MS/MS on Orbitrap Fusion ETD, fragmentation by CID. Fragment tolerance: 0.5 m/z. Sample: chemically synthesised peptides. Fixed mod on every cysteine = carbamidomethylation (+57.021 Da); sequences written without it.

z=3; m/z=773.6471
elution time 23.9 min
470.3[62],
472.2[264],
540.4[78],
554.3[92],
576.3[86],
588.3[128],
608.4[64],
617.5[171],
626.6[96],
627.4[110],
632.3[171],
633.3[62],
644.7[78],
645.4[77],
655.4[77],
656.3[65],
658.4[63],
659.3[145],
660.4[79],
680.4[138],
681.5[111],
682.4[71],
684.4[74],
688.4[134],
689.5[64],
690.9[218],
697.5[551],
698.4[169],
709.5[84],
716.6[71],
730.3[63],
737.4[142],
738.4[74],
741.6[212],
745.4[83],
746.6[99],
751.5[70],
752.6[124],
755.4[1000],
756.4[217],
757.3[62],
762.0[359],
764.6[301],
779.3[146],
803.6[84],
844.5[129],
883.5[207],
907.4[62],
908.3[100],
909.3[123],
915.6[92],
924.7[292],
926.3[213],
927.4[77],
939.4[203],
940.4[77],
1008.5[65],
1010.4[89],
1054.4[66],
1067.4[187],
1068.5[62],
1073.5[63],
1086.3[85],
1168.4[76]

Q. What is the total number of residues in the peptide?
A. Length: 20 residues.

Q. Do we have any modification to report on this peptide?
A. No modifications to list.

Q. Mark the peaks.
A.
- 470.3: y7^2
- 472.2: y4
- 554.3: b5
- 626.6: b11^2
- 632.3: y5
- 655.4: b12^2
- 688.4: y12-H2O^2
- 690.9: b13^2
- 697.5: y12^2
- 762.0: b14-H2O^2
- 779.3: y6
- 844.5: b15^2
- 883.5: y15^2
- 908.3: b8-H2O
- 909.3: b8-NH3
- 926.3: b8
- 927.4: b8 iso1
- 939.4: y7
- 940.4: y7 iso1
- 1008.5: b18^2
- 1010.4: y8
- 1067.4: y9
- 1068.5: y9 iso1
- 1168.4: y10

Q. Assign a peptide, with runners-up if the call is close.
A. QCHGAPCDPQTGACFCPAER - high

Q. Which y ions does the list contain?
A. y4, y5, y6, y7, y8, y9, y10, y12 and y15.